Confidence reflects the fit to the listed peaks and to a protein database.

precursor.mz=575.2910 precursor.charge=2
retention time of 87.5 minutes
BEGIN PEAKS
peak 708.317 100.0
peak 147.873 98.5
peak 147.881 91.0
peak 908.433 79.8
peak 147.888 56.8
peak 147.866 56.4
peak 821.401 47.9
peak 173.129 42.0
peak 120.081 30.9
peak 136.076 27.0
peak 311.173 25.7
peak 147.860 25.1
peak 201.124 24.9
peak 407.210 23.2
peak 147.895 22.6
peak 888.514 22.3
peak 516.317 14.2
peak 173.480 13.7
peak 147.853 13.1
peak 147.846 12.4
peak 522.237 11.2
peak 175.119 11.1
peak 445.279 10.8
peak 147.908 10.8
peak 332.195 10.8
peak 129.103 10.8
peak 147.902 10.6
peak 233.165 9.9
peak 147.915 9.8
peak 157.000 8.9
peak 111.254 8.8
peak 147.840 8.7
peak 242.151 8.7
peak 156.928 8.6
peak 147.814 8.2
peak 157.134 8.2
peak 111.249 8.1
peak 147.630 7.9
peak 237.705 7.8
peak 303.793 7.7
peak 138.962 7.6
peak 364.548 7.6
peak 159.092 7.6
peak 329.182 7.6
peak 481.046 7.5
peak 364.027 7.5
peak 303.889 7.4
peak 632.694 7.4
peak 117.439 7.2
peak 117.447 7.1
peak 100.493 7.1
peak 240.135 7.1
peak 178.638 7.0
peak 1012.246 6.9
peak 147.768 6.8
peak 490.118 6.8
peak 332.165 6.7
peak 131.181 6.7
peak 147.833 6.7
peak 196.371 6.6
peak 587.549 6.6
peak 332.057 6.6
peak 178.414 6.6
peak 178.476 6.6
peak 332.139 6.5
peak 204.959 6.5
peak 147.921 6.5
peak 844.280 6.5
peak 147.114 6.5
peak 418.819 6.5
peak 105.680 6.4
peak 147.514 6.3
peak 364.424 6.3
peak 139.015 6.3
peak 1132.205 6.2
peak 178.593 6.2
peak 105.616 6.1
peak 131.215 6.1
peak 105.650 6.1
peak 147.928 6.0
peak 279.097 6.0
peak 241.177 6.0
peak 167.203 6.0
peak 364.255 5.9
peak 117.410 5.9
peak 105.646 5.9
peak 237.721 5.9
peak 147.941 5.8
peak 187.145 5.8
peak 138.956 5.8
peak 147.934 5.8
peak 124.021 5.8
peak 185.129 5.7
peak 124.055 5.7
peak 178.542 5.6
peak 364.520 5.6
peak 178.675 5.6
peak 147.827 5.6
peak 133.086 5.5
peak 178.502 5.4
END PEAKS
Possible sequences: {"GALSIWDTMR": "confident"}
Modified residues: none; Calculated mass: 1148.5648 Da; Precursor mass error: +2.3 ppm; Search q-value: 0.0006; Protein: CBS domain protein (DVU_2516, Q728T6); Location: 55-64; Neutral mass: 1148.567 Da; Order not shown by the fragments: G1-L3, T8-M9
Assignments: 708.317 [y5] | 908.433 [y7] | 821.401 [y6] | 311.173 [b4-H2O] | 407.210 [y3] | 522.237 [y4] | 175.119 [y1] | 242.151 [b3] | 159.092 [Imm-W] | 329.182 [b4]

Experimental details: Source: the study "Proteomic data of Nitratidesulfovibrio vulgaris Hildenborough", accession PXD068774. The sample comes from Nitratidesulfovibrio vulgaris str. Hildenborough. Experimental condition: strain: Hildenborough DSM 644; material: whole cell pellet; treatment: no sulfamethoxazole; dose: 0 µM; medium: hydrogen, acetate, sulfate; time: day 31, late stationary phase; extract: tryptic digest of crude extract. The peptides result from digestion with trypsin. Peptides were fragmented with HCD and the spectra were recorded on Orbitrap Fusion.